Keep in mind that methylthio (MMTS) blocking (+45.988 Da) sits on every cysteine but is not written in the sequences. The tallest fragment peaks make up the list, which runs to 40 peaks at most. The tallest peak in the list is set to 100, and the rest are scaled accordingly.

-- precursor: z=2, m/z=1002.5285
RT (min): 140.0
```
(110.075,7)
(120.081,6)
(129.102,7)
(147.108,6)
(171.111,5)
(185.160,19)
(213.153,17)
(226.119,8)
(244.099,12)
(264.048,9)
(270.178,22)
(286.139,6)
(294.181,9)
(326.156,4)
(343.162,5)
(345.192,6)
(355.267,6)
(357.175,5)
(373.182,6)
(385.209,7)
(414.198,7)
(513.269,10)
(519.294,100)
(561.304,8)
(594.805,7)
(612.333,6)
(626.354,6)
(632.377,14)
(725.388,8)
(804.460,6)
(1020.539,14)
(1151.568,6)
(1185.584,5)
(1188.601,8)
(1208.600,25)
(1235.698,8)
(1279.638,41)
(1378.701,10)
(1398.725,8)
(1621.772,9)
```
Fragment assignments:
294.181: y2 +FK
519.294: y5 +PGA
632.377: y6 +L
804.460: y8 +TA
1020.539: y10 +SE
1151.568: y11 +M
1208.600: y12 +G
1279.638: y13 +A
1378.701: y14 +V
1621.772: y16 +DQ
270.178: b3 +IVG
626.354: b6 +LDQ
129.102: y1-H2O
226.119: internal PGA
286.139: internal GLD
343.162: internal DQV
357.175: internal LDQ
385.209: internal VGLD
414.198: internal GLDQ
120.081: F immonium
Peptide call: IVGLDQVAGMSETALPGAFK, probability 99%
Modified residues: none
Mass error: +1.3 ppm
Matched intensity: 65%
Protein match: Myosin-9 (MYH9, P14105)
Position in protein: 618-637
Protein's organism: Gallus gallus
Neutral mass: 2003.042 Da
Order not shown by the fragments: I1-G3, D5-Q6, S11-E12, T13-A14, P16-A18, F19-K20

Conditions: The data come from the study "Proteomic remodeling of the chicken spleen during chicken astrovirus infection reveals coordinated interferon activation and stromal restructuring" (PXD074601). The sample analysed here came from Gallus gallus. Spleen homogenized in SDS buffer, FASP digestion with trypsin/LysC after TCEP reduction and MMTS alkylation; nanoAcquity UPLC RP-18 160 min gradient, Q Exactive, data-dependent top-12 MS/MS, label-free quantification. Conditions of this sample: strain: specific-pathogen-free White Leghorn; material: spleen; time: 4 days post-infection. Proteins were subjected to digestion with trypsin. MS used: Q Exactive.